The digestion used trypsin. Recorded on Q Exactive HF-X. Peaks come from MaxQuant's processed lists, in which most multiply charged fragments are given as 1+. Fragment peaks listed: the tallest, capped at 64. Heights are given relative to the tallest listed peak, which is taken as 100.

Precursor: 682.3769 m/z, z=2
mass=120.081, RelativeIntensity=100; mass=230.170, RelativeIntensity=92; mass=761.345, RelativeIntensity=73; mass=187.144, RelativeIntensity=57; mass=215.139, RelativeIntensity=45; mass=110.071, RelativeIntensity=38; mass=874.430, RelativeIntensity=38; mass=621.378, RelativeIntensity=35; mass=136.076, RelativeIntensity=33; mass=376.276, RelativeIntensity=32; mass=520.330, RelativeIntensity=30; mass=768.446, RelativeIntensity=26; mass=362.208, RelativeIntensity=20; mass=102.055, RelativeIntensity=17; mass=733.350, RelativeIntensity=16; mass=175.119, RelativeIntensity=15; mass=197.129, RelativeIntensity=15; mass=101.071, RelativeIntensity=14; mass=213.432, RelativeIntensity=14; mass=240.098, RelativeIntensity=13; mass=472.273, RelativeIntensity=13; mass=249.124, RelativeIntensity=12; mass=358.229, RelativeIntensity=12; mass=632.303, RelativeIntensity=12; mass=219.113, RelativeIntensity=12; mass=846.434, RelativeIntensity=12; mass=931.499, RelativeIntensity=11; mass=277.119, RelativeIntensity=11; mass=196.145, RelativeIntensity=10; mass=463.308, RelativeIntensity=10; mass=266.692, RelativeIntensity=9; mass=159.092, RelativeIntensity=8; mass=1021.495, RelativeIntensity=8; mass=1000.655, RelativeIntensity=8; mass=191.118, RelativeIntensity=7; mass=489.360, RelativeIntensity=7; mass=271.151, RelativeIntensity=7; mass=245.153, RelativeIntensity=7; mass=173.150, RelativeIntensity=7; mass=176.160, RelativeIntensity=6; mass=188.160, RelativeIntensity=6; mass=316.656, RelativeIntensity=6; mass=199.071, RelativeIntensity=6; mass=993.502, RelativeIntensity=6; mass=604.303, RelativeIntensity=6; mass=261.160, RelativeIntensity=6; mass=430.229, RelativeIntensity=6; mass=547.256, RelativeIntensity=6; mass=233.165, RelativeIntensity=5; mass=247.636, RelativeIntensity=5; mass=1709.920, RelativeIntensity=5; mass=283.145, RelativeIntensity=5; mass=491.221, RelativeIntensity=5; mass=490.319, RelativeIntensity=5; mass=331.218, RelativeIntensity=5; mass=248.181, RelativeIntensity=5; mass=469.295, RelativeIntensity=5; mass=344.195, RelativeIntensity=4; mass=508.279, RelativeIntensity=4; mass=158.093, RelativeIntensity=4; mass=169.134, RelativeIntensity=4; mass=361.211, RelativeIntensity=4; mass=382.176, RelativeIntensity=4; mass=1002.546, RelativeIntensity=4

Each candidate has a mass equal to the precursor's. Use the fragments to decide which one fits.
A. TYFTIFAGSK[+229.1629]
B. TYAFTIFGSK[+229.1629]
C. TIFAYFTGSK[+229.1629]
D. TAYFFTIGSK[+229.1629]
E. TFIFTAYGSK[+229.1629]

The answer is C. Compare the matched b and y ions: 3 for A, 3 for B, 8 for C, 3 for D and 6 for E.

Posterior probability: 0.99
Explained peaks: 120.081 -> F immonium, 136.076 -> Y immonium, 187.144 -> a2, 191.118 -> int(FA-CO), 197.129 -> b2-H2O, 215.139 -> b2, 219.113 -> int(FA), 230.170 -> whole tag, 233.165 -> int(IF-CO), 249.124 -> int(FT), 261.160 -> int(IF), 344.195 -> b3-H2O, 362.208 -> b3, 376.276 -> y1, 382.176 -> int(FAY), 463.308 -> y2, 520.330 -> y3, 621.378 -> y4, 768.446 -> y5, 1002.546 -> y7